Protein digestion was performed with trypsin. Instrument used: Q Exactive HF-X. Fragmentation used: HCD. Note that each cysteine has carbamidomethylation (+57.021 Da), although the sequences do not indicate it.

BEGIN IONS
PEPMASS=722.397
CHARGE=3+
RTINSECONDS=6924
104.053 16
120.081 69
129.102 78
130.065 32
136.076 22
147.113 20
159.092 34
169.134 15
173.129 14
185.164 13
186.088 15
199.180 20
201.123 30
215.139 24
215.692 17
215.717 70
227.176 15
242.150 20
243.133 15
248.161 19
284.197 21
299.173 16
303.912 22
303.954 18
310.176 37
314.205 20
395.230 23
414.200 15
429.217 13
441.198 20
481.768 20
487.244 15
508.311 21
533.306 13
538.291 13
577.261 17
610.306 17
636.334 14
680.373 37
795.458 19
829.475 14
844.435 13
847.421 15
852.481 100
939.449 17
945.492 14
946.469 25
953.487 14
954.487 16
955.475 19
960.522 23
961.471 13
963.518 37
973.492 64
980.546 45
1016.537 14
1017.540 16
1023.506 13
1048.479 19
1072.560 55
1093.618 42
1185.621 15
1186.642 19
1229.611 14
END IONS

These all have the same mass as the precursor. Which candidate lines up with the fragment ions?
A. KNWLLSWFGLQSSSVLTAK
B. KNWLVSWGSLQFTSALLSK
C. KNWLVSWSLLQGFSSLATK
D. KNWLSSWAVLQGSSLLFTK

D
Matched b and y ions per candidate: 3 for A, 2 for B, 3 for C and 13 for D.

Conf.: 0.99
Fragment annotation: 147.113 = y1; 248.161 = y2; 395.230 = y3; 508.311 = y4; 795.458 = y7; 852.481 = y8; 980.546 = y9; 1093.618 = y10; 429.217 = b3; 973.492 = b8; 487.244 = b8 2+; 1072.560 = b9; 1185.621 = b10; 129.102 = y1-H2O; 963.518 = y9-NH3; 481.768 = y9-H2O 2+; 955.475 = b8-H2O; 945.492 = a8; 284.197 = internal-AVL; 299.173 = internal-LQG; 314.205 = internal-SLL; 120.081 = imm. F; 159.092 = imm. W